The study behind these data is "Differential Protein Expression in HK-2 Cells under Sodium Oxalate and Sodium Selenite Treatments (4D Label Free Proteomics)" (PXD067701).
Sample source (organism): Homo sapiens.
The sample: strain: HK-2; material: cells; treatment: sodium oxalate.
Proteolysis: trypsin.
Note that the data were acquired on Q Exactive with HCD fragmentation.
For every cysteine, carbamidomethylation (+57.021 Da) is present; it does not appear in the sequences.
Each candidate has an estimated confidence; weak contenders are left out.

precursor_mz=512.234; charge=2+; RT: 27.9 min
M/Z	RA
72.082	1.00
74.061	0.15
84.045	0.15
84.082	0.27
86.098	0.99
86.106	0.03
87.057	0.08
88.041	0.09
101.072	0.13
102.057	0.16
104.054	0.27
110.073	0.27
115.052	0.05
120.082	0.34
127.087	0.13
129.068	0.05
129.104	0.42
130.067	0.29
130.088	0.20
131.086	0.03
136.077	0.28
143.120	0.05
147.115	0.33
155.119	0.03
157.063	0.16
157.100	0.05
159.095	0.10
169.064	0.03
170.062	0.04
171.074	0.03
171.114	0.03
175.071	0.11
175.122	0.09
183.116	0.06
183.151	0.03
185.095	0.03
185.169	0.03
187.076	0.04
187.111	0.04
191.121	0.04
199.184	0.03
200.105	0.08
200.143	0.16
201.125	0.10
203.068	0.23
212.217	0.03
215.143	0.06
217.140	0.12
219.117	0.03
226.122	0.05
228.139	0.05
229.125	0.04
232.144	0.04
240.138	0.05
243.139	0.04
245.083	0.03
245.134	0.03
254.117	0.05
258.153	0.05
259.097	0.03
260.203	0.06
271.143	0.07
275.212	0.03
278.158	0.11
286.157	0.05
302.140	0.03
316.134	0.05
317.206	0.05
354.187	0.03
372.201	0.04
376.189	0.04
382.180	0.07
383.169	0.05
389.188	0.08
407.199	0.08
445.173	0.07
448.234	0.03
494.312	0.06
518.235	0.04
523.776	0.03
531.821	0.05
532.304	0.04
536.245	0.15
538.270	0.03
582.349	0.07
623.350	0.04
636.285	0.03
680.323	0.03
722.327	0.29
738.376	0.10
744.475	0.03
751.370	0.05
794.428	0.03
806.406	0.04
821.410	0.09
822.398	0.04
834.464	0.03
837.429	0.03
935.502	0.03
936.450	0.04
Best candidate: SDVWEEMK (very strong, 99%)
Mods: none
Molecular formula: C44H66N10O16S
Calculated mass: 1022.4379 Da
Share of listed intensity explained: 41%
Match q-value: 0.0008
Protein: Spectrin beta chain, non-erythrocytic 1 (SPTBN1, Q01082)
Location: 1041-1048
Neutral mass: 1022.453 Da
Cleavage: one end was not made by the enzyme
Peak assignments: 72.082 is immonium V, 84.045 is immonium E-H2O, 84.082 is immonium K-NH3, 88.041 is immonium D, 102.057 is immonium E, 104.054 is immonium M, 129.104 is y1-H2O, 130.088 is y1-NH3, 147.115 is y1, 159.095 is immonium W, 175.071 is a2, 203.068 is b2, 278.158 is y2, 302.140 is b3, 389.188 is y3-H2O, 407.199 is y3, 518.235 is y4-H2O, 536.245 is y4, 722.327 is y5, 821.410 is y6